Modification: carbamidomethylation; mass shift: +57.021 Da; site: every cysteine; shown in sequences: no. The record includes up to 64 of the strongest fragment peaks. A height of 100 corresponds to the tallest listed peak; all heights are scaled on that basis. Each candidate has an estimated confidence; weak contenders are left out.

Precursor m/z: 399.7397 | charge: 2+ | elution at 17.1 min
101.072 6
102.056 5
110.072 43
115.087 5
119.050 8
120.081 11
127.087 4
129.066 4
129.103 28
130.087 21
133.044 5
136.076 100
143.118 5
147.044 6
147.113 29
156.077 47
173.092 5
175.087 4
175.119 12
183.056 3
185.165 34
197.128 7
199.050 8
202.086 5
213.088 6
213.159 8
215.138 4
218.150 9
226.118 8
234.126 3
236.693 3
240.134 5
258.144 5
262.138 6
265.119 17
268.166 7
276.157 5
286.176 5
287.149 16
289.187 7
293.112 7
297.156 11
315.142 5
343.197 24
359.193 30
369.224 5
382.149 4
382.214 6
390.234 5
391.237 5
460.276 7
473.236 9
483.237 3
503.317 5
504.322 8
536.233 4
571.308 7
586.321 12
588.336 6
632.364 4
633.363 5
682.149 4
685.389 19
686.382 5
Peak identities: 147.113 y1; 262.138 y2; 359.193 y3; 473.236 y4; 586.321 y5; 685.389 y6; 343.197 y6²⁺; 213.159 b2; 129.103 y1-H2O; 130.087 y1-NH3; 185.165 a2
Leading candidate: IVINPDK - 0.95
Modifications: none | Elemental formula: C36H63N9O11 | Calculated monoisotopic mass: 797.4647 Da | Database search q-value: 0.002

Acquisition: Peptides were produced with trypsin as the protease. How were the spectra acquired? On Q Exactive HF, using HCD.